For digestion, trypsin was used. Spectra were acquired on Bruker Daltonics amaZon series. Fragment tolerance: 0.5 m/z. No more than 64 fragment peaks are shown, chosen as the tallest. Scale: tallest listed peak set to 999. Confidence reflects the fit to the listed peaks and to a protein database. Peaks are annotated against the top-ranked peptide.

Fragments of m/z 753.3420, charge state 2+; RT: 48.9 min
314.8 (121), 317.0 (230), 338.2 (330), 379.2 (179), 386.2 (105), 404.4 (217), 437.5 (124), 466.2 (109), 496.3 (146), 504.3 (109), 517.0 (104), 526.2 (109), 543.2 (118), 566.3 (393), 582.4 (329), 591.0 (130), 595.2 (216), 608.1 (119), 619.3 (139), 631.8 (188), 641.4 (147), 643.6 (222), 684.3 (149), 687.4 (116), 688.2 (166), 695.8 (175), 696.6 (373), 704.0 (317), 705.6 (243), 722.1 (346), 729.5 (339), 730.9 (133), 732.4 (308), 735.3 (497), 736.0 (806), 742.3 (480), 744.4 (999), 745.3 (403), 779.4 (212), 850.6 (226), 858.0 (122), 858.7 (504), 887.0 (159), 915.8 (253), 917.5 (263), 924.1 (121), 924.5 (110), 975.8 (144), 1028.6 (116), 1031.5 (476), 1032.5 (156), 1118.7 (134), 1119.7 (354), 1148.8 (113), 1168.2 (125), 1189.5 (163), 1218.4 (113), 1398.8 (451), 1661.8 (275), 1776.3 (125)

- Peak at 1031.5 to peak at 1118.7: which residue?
  The interval measures 87.2 and matches serine (S), residue mass 87.0.

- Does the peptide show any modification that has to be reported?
  Modifications to report: none.

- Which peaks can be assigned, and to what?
  b3 (317.0); y2 (338.2); a6 (504.3); y4 (566.3); y5 (729.5); precursor-H2O(2+) (744.4); y7 (917.5); y9 (1031.5); y9 isotope (1032.5); y10 (1118.7); y11 (1189.5)

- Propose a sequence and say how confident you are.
  SNDASGGSTYEVYR
Match probability: 99%
Other candidates: none in contention

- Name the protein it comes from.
  PEP-CTERM protein-sorting domain-containing protein (dnm_038120, A0A975BMS6), residues 34 to 47.

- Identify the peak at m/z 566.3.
  m/z 566.3 corresponds to y4, i.e. the last 4 residues (EVYR), charge 1+.